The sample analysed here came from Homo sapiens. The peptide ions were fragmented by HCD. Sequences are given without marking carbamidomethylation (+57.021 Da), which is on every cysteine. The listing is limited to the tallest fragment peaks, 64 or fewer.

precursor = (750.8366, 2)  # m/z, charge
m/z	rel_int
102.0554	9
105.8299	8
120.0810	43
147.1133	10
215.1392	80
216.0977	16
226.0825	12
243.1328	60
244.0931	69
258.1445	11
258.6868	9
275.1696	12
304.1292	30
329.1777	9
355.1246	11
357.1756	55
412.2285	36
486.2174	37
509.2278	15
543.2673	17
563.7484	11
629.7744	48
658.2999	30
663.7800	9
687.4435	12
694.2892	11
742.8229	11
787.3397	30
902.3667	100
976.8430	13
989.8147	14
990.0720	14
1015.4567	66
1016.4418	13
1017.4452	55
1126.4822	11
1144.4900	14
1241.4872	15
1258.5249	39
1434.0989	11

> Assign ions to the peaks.
147.1133 y1 +K
275.1696 y2 +Q
412.2285 y3 +H
543.2673 y4 +M
658.2999 y5 +D
787.3397 y6 +E
902.3667 y7 +D
1015.4567 y8 +L
1144.4900 y9 +E
1258.5249 y10 +N
629.7744 y10^2
694.2892 y11^2 +E
243.1328 b2 +LE
357.1756 b3 +N
486.2174 b4 +E
258.1445 y2-NH3
1126.4822 y9-H2O
563.7484 y9-H2O^2
1241.4872 y10-NH3
215.1392 a2
329.1777 a3
216.0977 int. EN-CO
226.0825 int. EN-H2O
244.0931 int. EN
102.0554 E immonium

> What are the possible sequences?
LENELDEDMHQK
Certainty: firm, 99%
Not ruled out: -

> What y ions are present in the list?
y1, y2, y3, y4, y5, y6, y7, y8, y9, y10 and y11.

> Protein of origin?
Phenazine biosynthesis-like domain-containing protein (PBLD, P30039), residues 26 to 37.